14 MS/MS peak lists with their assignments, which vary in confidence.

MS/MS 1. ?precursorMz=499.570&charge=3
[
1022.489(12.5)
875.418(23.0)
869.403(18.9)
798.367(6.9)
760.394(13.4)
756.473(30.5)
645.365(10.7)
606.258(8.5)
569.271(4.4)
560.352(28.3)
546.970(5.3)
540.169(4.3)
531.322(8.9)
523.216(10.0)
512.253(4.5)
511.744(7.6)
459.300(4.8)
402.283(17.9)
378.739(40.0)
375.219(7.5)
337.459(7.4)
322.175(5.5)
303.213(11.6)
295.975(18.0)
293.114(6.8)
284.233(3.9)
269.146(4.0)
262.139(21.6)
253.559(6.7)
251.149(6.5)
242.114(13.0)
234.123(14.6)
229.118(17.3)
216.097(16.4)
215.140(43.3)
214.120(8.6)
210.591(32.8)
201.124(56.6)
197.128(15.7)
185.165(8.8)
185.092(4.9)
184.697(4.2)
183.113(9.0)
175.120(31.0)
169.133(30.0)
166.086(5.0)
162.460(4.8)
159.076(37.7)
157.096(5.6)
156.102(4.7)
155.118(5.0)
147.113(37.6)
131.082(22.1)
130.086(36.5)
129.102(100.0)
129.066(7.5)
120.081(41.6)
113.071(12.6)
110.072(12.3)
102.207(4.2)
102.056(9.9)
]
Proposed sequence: TGTTNFDDNEVKR
How sure: 99%
Other possibilities: none in contention
Backbone bonds with an ion: 9 of 12 | Order taken from the database: T1-G2, T3-N5
Fragment annotation:
[
1022.489(12.5) = y8
875.418(23.0) = y7
869.403(18.9) = ?
798.367(6.9) = ?
760.394(13.4) = y6
756.473(30.5) = ?
645.365(10.7) = y5
606.258(8.5) = ?
569.271(4.4) = ?
560.352(28.3) = ?
546.970(5.3) = ?
540.169(4.3) = ?
531.322(8.9) = y4
523.216(10.0) = ?
512.253(4.5) = ?
511.744(7.6) = y8^2+
459.300(4.8) = ?
402.283(17.9) = y3
378.739(40.0) = ?
375.219(7.5) = ?
337.459(7.4) = ?
322.175(5.5) = ?
303.213(11.6) = y2
295.975(18.0) = ?
293.114(6.8) = ?
284.233(3.9) = ?
269.146(4.0) = ?
262.139(21.6) = ?
253.559(6.7) = ?
251.149(6.5) = ?
242.114(13.0) = b3-H2O
234.123(14.6) = ?
229.118(17.3) = ?
216.097(16.4) = ?
215.140(43.3) = ?
214.120(8.6) = ?
210.591(32.8) = ?
201.124(56.6) = ?
197.128(15.7) = ?
185.165(8.8) = ?
185.092(4.9) = ?
184.697(4.2) = ?
183.113(9.0) = ?
175.120(31.0) = y1
169.133(30.0) = ?
166.086(5.0) = ?
162.460(4.8) = ?
159.076(37.7) = b2
157.096(5.6) = ?
156.102(4.7) = ?
155.118(5.0) = ?
147.113(37.6) = ?
131.082(22.1) = a2
130.086(36.5) = ?
129.102(100.0) = ?
129.066(7.5) = ?
120.081(41.6) = immonium F
113.071(12.6) = ?
110.072(12.3) = ?
102.207(4.2) = ?
102.056(9.9) = immonium E
]

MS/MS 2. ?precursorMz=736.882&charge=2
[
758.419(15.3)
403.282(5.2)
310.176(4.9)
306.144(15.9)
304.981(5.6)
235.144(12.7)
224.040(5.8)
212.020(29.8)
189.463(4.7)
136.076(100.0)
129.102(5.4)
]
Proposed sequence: AAYVFYPHTIYK
How sure: 90%
Other possibilities: none in contention
Backbone bonds with an ion: 3 of 11 | Order taken from the database: A1-Y3, V4-Y6, P7-I10, Y11-K12
Fragment annotation:
[
758.419(15.3) = y6
403.282(5.2) = ?
310.176(4.9) = y2
306.144(15.9) = b3
304.981(5.6) = ?
235.144(12.7) = ?
224.040(5.8) = ?
212.020(29.8) = ?
189.463(4.7) = ?
136.076(100.0) = immonium Y
129.102(5.4) = y1-H2O
]

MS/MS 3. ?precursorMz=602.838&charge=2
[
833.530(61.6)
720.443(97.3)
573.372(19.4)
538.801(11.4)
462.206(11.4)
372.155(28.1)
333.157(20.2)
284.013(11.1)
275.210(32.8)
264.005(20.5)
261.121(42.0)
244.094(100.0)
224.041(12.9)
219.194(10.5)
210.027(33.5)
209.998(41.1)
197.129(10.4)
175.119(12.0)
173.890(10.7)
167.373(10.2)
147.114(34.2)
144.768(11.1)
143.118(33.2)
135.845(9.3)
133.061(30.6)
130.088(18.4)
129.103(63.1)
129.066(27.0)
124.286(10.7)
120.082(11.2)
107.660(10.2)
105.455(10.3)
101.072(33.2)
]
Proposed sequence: GADQIFNALKK
How sure: 99%
Other possibilities: none in contention
Backbone bonds with an ion: 7 of 10 | Order taken from the database: G1-A2, N7-L9
Fragment annotation:
[
833.530(61.6) = y7
720.443(97.3) = y6
573.372(19.4) = y5
538.801(11.4) = ?
462.206(11.4) = ?
372.155(28.1) = b4
333.157(20.2) = int FNA
284.013(11.1) = ?
275.210(32.8) = y2
264.005(20.5) = ?
261.121(42.0) = ?
244.094(100.0) = b3
224.041(12.9) = ?
219.194(10.5) = ?
210.027(33.5) = ?
209.998(41.1) = ?
197.129(10.4) = ?
175.119(12.0) = ?
173.890(10.7) = ?
167.373(10.2) = ?
147.114(34.2) = y1
144.768(11.1) = ?
143.118(33.2) = ?
135.845(9.3) = ?
133.061(30.6) = ?
130.088(18.4) = y1-NH3
129.103(63.1) = y1-H2O
129.066(27.0) = b2
124.286(10.7) = ?
120.082(11.2) = immonium F
107.660(10.2) = ?
105.455(10.3) = ?
101.072(33.2) = a2
]

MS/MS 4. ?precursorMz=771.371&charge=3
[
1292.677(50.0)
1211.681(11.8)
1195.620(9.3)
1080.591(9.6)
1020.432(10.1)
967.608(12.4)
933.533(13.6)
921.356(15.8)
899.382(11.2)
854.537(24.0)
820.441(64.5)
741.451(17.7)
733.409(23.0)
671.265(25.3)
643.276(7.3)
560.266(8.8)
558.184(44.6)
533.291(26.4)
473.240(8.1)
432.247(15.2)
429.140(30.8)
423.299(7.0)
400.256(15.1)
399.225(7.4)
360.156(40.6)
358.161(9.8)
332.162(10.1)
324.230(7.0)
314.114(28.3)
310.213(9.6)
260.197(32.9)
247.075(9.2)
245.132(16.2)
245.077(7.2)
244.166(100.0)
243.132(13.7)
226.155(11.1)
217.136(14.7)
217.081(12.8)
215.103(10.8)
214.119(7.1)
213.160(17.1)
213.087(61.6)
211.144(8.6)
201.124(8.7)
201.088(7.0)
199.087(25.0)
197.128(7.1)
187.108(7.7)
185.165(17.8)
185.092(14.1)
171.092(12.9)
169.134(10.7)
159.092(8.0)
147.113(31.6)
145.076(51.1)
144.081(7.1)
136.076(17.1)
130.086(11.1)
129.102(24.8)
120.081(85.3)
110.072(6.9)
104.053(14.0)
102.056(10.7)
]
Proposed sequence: MDSTSANVDVPDFLSSLTGDIK
How sure: 99%
Other possibilities: none in contention
Backbone bonds with an ion: 12 of 21 | Order taken from the database: M1-D2, S3-D9, S16-L17, G19-D20
Fragment annotation:
[
1292.677(50.0) = y12
1211.681(11.8) = ?
1195.620(9.3) = y11
1080.591(9.6) = y10
1020.432(10.1) = b10
967.608(12.4) = ?
933.533(13.6) = y9
921.356(15.8) = b9
899.382(11.2) = ?
854.537(24.0) = ?
820.441(64.5) = y8
741.451(17.7) = ?
733.409(23.0) = y7
671.265(25.3) = ?
643.276(7.3) = ?
560.266(8.8) = ?
558.184(44.6) = ?
533.291(26.4) = y5
473.240(8.1) = int PDFL
432.247(15.2) = y4
429.140(30.8) = ?
423.299(7.0) = ?
400.256(15.1) = ?
399.225(7.4) = ?
360.156(40.6) = int PDF
358.161(9.8) = ?
332.162(10.1) = ?
324.230(7.0) = ?
314.114(28.3) = ?
310.213(9.6) = ?
260.197(32.9) = y2
247.075(9.2) = b2
245.132(16.2) = ?
245.077(7.2) = ?
244.166(100.0) = ?
243.132(13.7) = ?
226.155(11.1) = ?
217.136(14.7) = ?
217.081(12.8) = ?
215.103(10.8) = ?
214.119(7.1) = ?
213.160(17.1) = ?
213.087(61.6) = ?
211.144(8.6) = ?
201.124(8.7) = ?
201.088(7.0) = ?
199.087(25.0) = ?
197.128(7.1) = ?
187.108(7.7) = ?
185.165(17.8) = ?
185.092(14.1) = ?
171.092(12.9) = ?
169.134(10.7) = ?
159.092(8.0) = ?
147.113(31.6) = y1
145.076(51.1) = ?
144.081(7.1) = ?
136.076(17.1) = ?
130.086(11.1) = y1-NH3
129.102(24.8) = y1-H2O
120.081(85.3) = immonium F
110.072(6.9) = ?
104.053(14.0) = immonium M
102.056(10.7) = ?
]

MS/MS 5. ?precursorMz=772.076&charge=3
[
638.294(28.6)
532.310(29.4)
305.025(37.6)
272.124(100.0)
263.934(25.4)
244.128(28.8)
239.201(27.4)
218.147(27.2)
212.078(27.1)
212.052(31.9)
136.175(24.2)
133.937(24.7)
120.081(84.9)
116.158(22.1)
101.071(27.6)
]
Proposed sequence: DGVILNDESLELLAQTAVSQAK
How sure: 60%
Other possibilities: none in contention
Fragment annotation:
[
638.294(28.6) = ?
532.310(29.4) = y5
305.025(37.6) = ?
272.124(100.0) = b3
263.934(25.4) = ?
244.128(28.8) = a3
239.201(27.4) = ?
218.147(27.2) = y2
212.078(27.1) = ?
212.052(31.9) = ?
136.175(24.2) = ?
133.937(24.7) = ?
120.081(84.9) = ?
116.158(22.1) = ?
101.071(27.6) = immonium Q
]

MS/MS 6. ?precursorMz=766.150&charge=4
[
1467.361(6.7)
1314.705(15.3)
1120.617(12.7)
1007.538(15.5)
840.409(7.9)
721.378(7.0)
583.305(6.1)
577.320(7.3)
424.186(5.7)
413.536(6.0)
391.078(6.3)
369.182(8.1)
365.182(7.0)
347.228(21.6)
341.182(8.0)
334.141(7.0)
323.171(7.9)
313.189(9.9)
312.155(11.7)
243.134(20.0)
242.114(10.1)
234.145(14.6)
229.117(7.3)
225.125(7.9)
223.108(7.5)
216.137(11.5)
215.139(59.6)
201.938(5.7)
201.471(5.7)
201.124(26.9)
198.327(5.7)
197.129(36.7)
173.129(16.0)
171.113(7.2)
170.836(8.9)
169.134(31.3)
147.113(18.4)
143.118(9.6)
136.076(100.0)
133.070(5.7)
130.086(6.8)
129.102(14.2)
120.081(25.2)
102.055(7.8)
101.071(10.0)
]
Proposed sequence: ELSGPVSTSYTVEGNLLGHISIMVTELSK
How sure: 90%
Other possibilities: none in contention
Backbone bonds with an ion: 9 of 28 | Order taken from the database: E1-L2, S3-V6, S7-L17, G18-H19, S21-V24, T25-E26
Fragment annotation:
[
1467.361(6.7) = ?
1314.705(15.3) = y12
1120.617(12.7) = y10
1007.538(15.5) = y9
840.409(7.9) = b9-H2O
721.378(7.0) = ?
583.305(6.1) = b6
577.320(7.3) = y5
424.186(5.7) = ?
413.536(6.0) = ?
391.078(6.3) = ?
369.182(8.1) = b4-H2O
365.182(7.0) = ?
347.228(21.6) = y3
341.182(8.0) = int SGPV
334.141(7.0) = ?
323.171(7.9) = ?
313.189(9.9) = ?
312.155(11.7) = b3-H2O
243.134(20.0) = b2
242.114(10.1) = int SGP
234.145(14.6) = y2
229.117(7.3) = int VE
225.125(7.9) = b2-H2O
223.108(7.5) = ?
216.137(11.5) = y2-H2O
215.139(59.6) = a2
201.938(5.7) = ?
201.471(5.7) = ?
201.124(26.9) = int LS
198.327(5.7) = ?
197.129(36.7) = int PV
173.129(16.0) = int LS-CO
171.113(7.2) = int LG
170.836(8.9) = ?
169.134(31.3) = int PV-CO
147.113(18.4) = y1
143.118(9.6) = int LG-CO
136.076(100.0) = immonium Y
133.070(5.7) = ?
130.086(6.8) = y1-NH3
129.102(14.2) = y1-H2O
120.081(25.2) = ?
102.055(7.8) = a1
101.071(10.0) = ?
]

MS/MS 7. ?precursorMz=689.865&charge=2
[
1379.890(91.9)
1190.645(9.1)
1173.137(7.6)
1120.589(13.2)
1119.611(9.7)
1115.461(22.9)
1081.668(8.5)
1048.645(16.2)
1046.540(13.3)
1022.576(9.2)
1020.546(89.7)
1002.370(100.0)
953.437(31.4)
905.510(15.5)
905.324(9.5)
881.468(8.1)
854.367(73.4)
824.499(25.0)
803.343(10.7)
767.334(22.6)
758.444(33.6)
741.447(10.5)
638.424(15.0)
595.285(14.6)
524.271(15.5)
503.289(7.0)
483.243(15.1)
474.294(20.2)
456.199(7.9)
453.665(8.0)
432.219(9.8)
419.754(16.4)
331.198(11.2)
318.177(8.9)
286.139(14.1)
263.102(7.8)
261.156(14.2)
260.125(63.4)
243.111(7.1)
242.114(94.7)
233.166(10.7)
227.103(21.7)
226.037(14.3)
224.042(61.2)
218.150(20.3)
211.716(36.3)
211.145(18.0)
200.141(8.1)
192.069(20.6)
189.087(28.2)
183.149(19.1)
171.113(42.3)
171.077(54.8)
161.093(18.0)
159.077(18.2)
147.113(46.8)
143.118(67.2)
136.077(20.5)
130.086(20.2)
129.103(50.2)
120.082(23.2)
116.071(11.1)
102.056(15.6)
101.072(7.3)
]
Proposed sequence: TSAVDFGNIDIVK
How sure: 99%
Other possibilities: none in contention
Backbone bonds with an ion: 7 of 12 | Order taken from the database: T1-S2, G7-I9, D10-V12
Fragment annotation:
[
1379.890(91.9) = ?
1190.645(9.1) = y11
1173.137(7.6) = ?
1120.589(13.2) = ?
1119.611(9.7) = y10
1115.461(22.9) = ?
1081.668(8.5) = ?
1048.645(16.2) = ?
1046.540(13.3) = ?
1022.576(9.2) = ?
1020.546(89.7) = y9
1002.370(100.0) = ?
953.437(31.4) = ?
905.510(15.5) = y8
905.324(9.5) = ?
881.468(8.1) = ?
854.367(73.4) = ?
824.499(25.0) = ?
803.343(10.7) = ?
767.334(22.6) = ?
758.444(33.6) = y7
741.447(10.5) = ?
638.424(15.0) = ?
595.285(14.6) = ?
524.271(15.5) = ?
503.289(7.0) = ?
483.243(15.1) = ?
474.294(20.2) = y4
456.199(7.9) = ?
453.665(8.0) = ?
432.219(9.8) = ?
419.754(16.4) = ?
331.198(11.2) = ?
318.177(8.9) = ?
286.139(14.1) = int AVD
263.102(7.8) = ?
261.156(14.2) = ?
260.125(63.4) = b3
243.111(7.1) = ?
242.114(94.7) = b3-H2O
233.166(10.7) = ?
227.103(21.7) = ?
226.037(14.3) = ?
224.042(61.2) = ?
218.150(20.3) = ?
211.716(36.3) = ?
211.145(18.0) = ?
200.141(8.1) = ?
192.069(20.6) = ?
189.087(28.2) = b2
183.149(19.1) = ?
171.113(42.3) = ?
171.077(54.8) = b2-H2O
161.093(18.0) = a2
159.077(18.2) = ?
147.113(46.8) = y1
143.118(67.2) = ?
136.077(20.5) = ?
130.086(20.2) = y1-NH3
129.103(50.2) = y1-H2O
120.082(23.2) = immonium F
116.071(11.1) = ?
102.056(15.6) = ?
101.072(7.3) = ?
]

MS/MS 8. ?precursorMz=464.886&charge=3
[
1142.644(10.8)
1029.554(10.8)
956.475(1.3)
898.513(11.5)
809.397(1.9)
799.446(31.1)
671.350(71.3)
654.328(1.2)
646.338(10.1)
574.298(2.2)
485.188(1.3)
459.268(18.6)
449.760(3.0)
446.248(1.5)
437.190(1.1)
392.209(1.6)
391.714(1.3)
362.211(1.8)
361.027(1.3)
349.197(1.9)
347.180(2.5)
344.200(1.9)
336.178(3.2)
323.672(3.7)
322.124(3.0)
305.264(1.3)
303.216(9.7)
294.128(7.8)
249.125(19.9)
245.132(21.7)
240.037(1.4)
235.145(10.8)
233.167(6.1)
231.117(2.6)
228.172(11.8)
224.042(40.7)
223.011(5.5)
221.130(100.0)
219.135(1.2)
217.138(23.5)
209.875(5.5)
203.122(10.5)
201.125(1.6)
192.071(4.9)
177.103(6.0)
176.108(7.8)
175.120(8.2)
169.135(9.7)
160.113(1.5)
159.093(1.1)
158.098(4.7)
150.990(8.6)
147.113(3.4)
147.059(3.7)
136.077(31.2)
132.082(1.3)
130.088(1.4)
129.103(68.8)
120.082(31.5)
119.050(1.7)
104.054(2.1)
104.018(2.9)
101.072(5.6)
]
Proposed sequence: YVC[+71.0371]FYPMDKR
How sure: 90%
Other possibilities: none in contention
Fragment annotation:
[
1142.644(10.8) = ?
1029.554(10.8) = ?
956.475(1.3) = y7
898.513(11.5) = ?
809.397(1.9) = y6
799.446(31.1) = ?
671.350(71.3) = ?
654.328(1.2) = ?
646.338(10.1) = y5
574.298(2.2) = ?
485.188(1.3) = ?
459.268(18.6) = ?
449.760(3.0) = ?
446.248(1.5) = ?
437.190(1.1) = b3
392.209(1.6) = ?
391.714(1.3) = ?
362.211(1.8) = ?
361.027(1.3) = ?
349.197(1.9) = ?
347.180(2.5) = ?
344.200(1.9) = ?
336.178(3.2) = ?
323.672(3.7) = y5^2+
322.124(3.0) = ?
305.264(1.3) = ?
303.216(9.7) = y2
294.128(7.8) = ?
249.125(19.9) = ?
245.132(21.7) = b2-H2O
240.037(1.4) = ?
235.145(10.8) = a2
233.167(6.1) = ?
231.117(2.6) = ?
228.172(11.8) = ?
224.042(40.7) = ?
223.011(5.5) = ?
221.130(100.0) = ?
219.135(1.2) = ?
217.138(23.5) = ?
209.875(5.5) = ?
203.122(10.5) = ?
201.125(1.6) = ?
192.071(4.9) = ?
177.103(6.0) = ?
176.108(7.8) = ?
175.120(8.2) = y1
169.135(9.7) = ?
160.113(1.5) = ?
159.093(1.1) = ?
158.098(4.7) = ?
150.990(8.6) = ?
147.113(3.4) = ?
147.059(3.7) = ?
136.077(31.2) = immonium Y
132.082(1.3) = ?
130.088(1.4) = ?
129.103(68.8) = ?
120.082(31.5) = immonium F
119.050(1.7) = ?
104.054(2.1) = immonium M
104.018(2.9) = ?
101.072(5.6) = ?
]

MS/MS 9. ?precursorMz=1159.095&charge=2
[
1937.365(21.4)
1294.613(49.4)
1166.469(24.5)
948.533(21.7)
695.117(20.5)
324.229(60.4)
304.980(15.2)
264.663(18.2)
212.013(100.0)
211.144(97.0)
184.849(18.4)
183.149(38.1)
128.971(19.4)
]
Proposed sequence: IPILTQDEIGELATAFNQMGR
How sure: 60%
Other possibilities: none in contention
Fragment annotation:
[
1937.365(21.4) = ?
1294.613(49.4) = y12
1166.469(24.5) = ?
948.533(21.7) = ?
695.117(20.5) = ?
324.229(60.4) = b3
304.980(15.2) = ?
264.663(18.2) = ?
212.013(100.0) = ?
211.144(97.0) = b2
184.849(18.4) = ?
183.149(38.1) = a2
128.971(19.4) = ?
]

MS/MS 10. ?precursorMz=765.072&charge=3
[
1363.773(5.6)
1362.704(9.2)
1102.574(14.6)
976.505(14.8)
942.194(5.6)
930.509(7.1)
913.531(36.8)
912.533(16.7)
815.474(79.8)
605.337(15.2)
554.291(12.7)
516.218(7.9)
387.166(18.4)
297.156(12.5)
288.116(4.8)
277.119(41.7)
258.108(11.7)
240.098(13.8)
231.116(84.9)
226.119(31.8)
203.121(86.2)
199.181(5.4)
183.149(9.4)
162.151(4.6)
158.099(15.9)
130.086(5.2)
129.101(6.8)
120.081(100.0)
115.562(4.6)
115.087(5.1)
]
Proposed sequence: MVFPQASGILFTADPITSNRK
How sure: 90%
Other possibilities: none in contention
Backbone bonds with an ion: 5 of 20 | Order taken from the database: M1-V2, F3-F11, T12-A13, P15-I16, T17-K21
Fragment annotation:
[
1363.773(5.6) = ?
1362.704(9.2) = ?
1102.574(14.6) = y10
976.505(14.8) = ?
942.194(5.6) = ?
930.509(7.1) = y8
913.531(36.8) = ?
912.533(16.7) = ?
815.474(79.8) = y7
605.337(15.2) = y5
554.291(12.7) = int PQASGI
516.218(7.9) = ?
387.166(18.4) = ?
297.156(12.5) = int PQA
288.116(4.8) = ?
277.119(41.7) = ?
258.108(11.7) = ?
240.098(13.8) = ?
231.116(84.9) = b2
226.119(31.8) = int PQ
203.121(86.2) = a2
199.181(5.4) = ?
183.149(9.4) = ?
162.151(4.6) = ?
158.099(15.9) = ?
130.086(5.2) = y1-NH3
129.101(6.8) = y1-H2O
120.081(100.0) = immonium F
115.562(4.6) = ?
115.087(5.1) = ?
]

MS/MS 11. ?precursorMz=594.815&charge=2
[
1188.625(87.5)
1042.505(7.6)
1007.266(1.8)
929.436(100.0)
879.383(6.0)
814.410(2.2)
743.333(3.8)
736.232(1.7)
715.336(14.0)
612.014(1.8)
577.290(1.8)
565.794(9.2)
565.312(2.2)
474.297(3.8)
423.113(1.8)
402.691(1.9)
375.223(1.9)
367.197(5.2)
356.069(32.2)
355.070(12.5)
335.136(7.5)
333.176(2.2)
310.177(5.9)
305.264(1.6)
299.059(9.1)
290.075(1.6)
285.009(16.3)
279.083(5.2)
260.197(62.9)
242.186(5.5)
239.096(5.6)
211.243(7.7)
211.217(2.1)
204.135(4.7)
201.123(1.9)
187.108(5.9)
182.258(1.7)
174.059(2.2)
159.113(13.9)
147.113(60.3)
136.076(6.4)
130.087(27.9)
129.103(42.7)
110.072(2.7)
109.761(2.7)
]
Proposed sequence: SVQREDVDIK
How sure: 99%
Other possibilities: none in contention
Backbone bonds with an ion: 5 of 9 | Order taken from the database: S1-V2, Q3-D6
Fragment annotation:
[
1188.625(87.5) = p
1042.505(7.6) = b9
1007.266(1.8) = ?
929.436(100.0) = b8
879.383(6.0) = ?
814.410(2.2) = b7
743.333(3.8) = ?
736.232(1.7) = ?
715.336(14.0) = b6
612.014(1.8) = ?
577.290(1.8) = ?
565.794(9.2) = ?
565.312(2.2) = ?
474.297(3.8) = y4
423.113(1.8) = ?
402.691(1.9) = ?
375.223(1.9) = y3
367.197(5.2) = ?
356.069(32.2) = ?
355.070(12.5) = ?
335.136(7.5) = ?
333.176(2.2) = ?
310.177(5.9) = ?
305.264(1.6) = ?
299.059(9.1) = ?
290.075(1.6) = ?
285.009(16.3) = ?
279.083(5.2) = ?
260.197(62.9) = y2
242.186(5.5) = y2-H2O
239.096(5.6) = ?
211.243(7.7) = ?
211.217(2.1) = ?
204.135(4.7) = ?
201.123(1.9) = ?
187.108(5.9) = b2
182.258(1.7) = ?
174.059(2.2) = ?
159.113(13.9) = a2
147.113(60.3) = y1
136.076(6.4) = ?
130.087(27.9) = y1-NH3
129.103(42.7) = y1-H2O
110.072(2.7) = ?
109.761(2.7) = ?
]

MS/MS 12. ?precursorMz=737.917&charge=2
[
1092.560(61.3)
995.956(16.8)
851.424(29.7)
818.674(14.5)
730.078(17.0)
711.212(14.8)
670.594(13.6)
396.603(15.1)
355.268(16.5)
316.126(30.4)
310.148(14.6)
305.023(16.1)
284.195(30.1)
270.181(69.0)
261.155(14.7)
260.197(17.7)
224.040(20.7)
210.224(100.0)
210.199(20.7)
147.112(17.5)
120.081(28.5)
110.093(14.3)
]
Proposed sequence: VGLLLQNQDAYLK
How sure: 90%
Other possibilities: none in contention
Backbone bonds with an ion: 5 of 12 | Order taken from the database: V1-L3, L5-Q6, N7-Y11
Fragment annotation:
[
1092.560(61.3) = y9
995.956(16.8) = ?
851.424(29.7) = y7
818.674(14.5) = ?
730.078(17.0) = ?
711.212(14.8) = ?
670.594(13.6) = ?
396.603(15.1) = ?
355.268(16.5) = ?
316.126(30.4) = ?
310.148(14.6) = ?
305.023(16.1) = ?
284.195(30.1) = int GLL
270.181(69.0) = b3
261.155(14.7) = ?
260.197(17.7) = y2
224.040(20.7) = ?
210.224(100.0) = ?
210.199(20.7) = ?
147.112(17.5) = y1
120.081(28.5) = ?
110.093(14.3) = ?
]

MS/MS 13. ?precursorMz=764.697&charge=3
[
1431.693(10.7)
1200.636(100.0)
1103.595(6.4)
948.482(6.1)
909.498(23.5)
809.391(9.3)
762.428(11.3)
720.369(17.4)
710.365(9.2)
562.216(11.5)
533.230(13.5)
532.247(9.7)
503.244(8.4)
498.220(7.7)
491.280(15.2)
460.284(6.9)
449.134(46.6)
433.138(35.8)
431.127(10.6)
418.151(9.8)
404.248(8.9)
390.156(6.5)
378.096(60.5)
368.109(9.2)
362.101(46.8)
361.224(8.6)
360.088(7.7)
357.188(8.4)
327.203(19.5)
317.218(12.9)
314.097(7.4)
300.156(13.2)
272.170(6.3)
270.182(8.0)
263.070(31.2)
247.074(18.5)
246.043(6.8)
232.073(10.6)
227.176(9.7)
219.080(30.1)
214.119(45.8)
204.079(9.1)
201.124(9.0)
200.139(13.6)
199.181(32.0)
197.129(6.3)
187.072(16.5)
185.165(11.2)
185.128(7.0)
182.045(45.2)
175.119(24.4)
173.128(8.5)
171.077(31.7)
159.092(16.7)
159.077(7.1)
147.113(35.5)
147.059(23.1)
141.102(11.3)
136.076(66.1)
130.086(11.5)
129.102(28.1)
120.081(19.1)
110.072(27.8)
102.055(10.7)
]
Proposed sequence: DM[+15.9949]DAIIWGC[+71.0371]PGHFGTISSGLK
How sure: 90%
Other possibilities: none in contention
Fragment annotation:
[
1431.693(10.7) = y14
1200.636(100.0) = y12
1103.595(6.4) = y11
948.482(6.1) = ?
909.498(23.5) = y9
809.391(9.3) = y15^2+
762.428(11.3) = y8
720.369(17.4) = ?
710.365(9.2) = ?
562.216(11.5) = b5
533.230(13.5) = ?
532.247(9.7) = ?
503.244(8.4) = ?
498.220(7.7) = b5-CH4SO
491.280(15.2) = y5
460.284(6.9) = ?
449.134(46.6) = b4
433.138(35.8) = ?
431.127(10.6) = b4-H2O
418.151(9.8) = int WGC[+71.0371]
404.248(8.9) = y4
390.156(6.5) = ?
378.096(60.5) = b3
368.109(9.2) = ?
362.101(46.8) = ?
361.224(8.6) = ?
360.088(7.7) = b3-H2O
357.188(8.4) = ?
327.203(19.5) = ?
317.218(12.9) = y3
314.097(7.4) = b3-CH4SO
300.156(13.2) = int DAI
272.170(6.3) = ?
270.182(8.0) = ?
263.070(31.2) = b2
247.074(18.5) = ?
246.043(6.8) = ?
232.073(10.6) = ?
227.176(9.7) = ?
219.080(30.1) = ?
214.119(45.8) = ?
204.079(9.1) = ?
201.124(9.0) = ?
200.139(13.6) = ?
199.181(32.0) = ?
197.129(6.3) = ?
187.072(16.5) = ?
185.165(11.2) = ?
185.128(7.0) = ?
182.045(45.2) = ?
175.119(24.4) = ?
173.128(8.5) = ?
171.077(31.7) = ?
159.092(16.7) = immonium W
159.077(7.1) = ?
147.113(35.5) = y1
147.059(23.1) = ?
141.102(11.3) = ?
136.076(66.1) = ?
130.086(11.5) = y1-NH3
129.102(28.1) = y1-H2O
120.081(19.1) = immonium F
110.072(27.8) = immonium H
102.055(10.7) = ?
]

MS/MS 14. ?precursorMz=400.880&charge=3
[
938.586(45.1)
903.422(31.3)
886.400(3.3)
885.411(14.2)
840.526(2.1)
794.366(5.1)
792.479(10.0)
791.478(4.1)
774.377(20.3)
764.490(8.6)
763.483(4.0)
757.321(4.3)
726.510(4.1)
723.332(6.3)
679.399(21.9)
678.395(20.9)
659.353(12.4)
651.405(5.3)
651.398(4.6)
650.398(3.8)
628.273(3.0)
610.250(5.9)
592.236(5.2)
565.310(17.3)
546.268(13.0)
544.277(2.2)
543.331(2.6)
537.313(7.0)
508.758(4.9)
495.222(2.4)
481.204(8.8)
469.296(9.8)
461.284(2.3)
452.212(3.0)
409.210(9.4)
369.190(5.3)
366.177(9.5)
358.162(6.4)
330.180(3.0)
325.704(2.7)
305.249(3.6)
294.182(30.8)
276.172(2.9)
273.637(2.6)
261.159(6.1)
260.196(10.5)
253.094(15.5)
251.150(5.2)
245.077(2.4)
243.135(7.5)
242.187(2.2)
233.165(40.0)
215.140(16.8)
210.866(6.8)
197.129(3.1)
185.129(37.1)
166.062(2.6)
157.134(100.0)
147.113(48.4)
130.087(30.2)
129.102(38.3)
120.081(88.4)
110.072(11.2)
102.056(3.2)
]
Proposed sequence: IALEDLHDFK
How sure: 99%
Other possibilities: none in contention
Backbone bonds with an ion: 9 of 9 | Order taken from the database: none
Fragment annotation:
[
938.586(45.1) = ?
903.422(31.3) = y7
886.400(3.3) = y7-NH3
885.411(14.2) = y7-H2O
840.526(2.1) = ?
794.366(5.1) = ?
792.479(10.0) = ?
791.478(4.1) = ?
774.377(20.3) = y6
764.490(8.6) = ?
763.483(4.0) = ?
757.321(4.3) = ?
726.510(4.1) = ?
723.332(6.3) = ?
679.399(21.9) = ?
678.395(20.9) = ?
659.353(12.4) = y5
651.405(5.3) = ?
651.398(4.6) = ?
650.398(3.8) = ?
628.273(3.0) = ?
610.250(5.9) = ?
592.236(5.2) = ?
565.310(17.3) = ?
546.268(13.0) = y4
544.277(2.2) = y9^2+
543.331(2.6) = ?
537.313(7.0) = ?
508.758(4.9) = y8^2+
495.222(2.4) = int EDLH
481.204(8.8) = int DLHD
469.296(9.8) = ?
461.284(2.3) = ?
452.212(3.0) = y7^2+
409.210(9.4) = y3
369.190(5.3) = ?
366.177(9.5) = int DLH
358.162(6.4) = int LED
330.180(3.0) = y5^2+
325.704(2.7) = ?
305.249(3.6) = ?
294.182(30.8) = y2
276.172(2.9) = y2-H2O
273.637(2.6) = y4^2+
261.159(6.1) = ?
260.196(10.5) = ?
253.094(15.5) = int HD
251.150(5.2) = int LH
245.077(2.4) = int ED
243.135(7.5) = int LE
242.187(2.2) = ?
233.165(40.0) = ?
215.140(16.8) = int LE-CO
210.866(6.8) = ?
197.129(3.1) = ?
185.129(37.1) = b2
166.062(2.6) = ?
157.134(100.0) = a2
147.113(48.4) = y1
130.087(30.2) = y1-NH3
129.102(38.3) = y1-H2O
120.081(88.4) = immonium F
110.072(11.2) = immonium H
102.056(3.2) = immonium E
]

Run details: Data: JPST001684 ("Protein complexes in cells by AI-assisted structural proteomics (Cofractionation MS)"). Sample origin: Bacillus subtilis subsp. subtilis str. 168. Digestion enzyme: trypsin. The mass spectrometer was Q Exactive.